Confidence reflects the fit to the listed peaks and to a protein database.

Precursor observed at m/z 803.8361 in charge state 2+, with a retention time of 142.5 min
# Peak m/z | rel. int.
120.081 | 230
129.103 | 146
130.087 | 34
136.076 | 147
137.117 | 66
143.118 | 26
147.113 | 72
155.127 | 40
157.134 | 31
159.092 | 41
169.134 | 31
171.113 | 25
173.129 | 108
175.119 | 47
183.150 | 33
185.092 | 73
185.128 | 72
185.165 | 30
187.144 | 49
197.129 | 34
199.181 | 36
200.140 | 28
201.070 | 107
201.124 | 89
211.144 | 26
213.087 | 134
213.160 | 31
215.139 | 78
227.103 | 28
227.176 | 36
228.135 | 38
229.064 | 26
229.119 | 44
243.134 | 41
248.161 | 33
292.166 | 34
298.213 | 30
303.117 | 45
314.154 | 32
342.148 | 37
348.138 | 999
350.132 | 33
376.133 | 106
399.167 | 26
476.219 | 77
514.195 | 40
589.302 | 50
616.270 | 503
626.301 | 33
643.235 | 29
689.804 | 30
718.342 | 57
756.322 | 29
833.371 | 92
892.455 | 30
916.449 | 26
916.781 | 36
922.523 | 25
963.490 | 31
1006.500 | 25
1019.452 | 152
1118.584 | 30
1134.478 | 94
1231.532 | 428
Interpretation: C(+125.05)FPDWDEIC(+125.05)TK (confidence 99%)
Modifications: N-ethylmaleimide on C1 and N-ethylmaleimide on C9 | Formula: C72H99N15O23S2 | Calculated mass: 1605.6480 Da | Error: +6.0 ppm | Share of listed intensity explained: 72% | Cleavages seen: 10 of 10
Assignments: 147.11 = y1, 248.16 = y2, 476.22 = y3, 589.30 = y4, 718.34 = y5, 833.37 = y6, 1019.45 = y7, 1134.48 = y8, 1231.53 = y9, 616.27 = y9 2+, 689.80 = y10 2+, 376.13 = b2, 129.10 = y1-H2O, 130.09 = y1-NH3, 201.07 = a1, 348.14 = a2, 185.09 = int(PD-CO), 213.09 = int(PD), 215.14 = int(EI-CO), 243.13 = int(EI), 314.15 = int(IC(+125.05)-CO), 342.15 = int(IC(+125.05)), 399.17 = int(PDW), 514.20 = int(PDWD), 643.24 = int(PDWDE), 756.32 = int(PDWDEI), 120.08 = immonium F, 159.09 = immonium W

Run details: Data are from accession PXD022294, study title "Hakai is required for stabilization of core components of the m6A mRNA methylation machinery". The sample originates from Drosophila melanogaster. Sample conditions: strain: S2R+; material: cells; silac mix: Hakai knockdown (heavy) vs lacZ control knockdown (light), forward. Proteolysis: trypsin. The instrument in this experiment was Q Exactive Plus; ions were fragmented by HCD.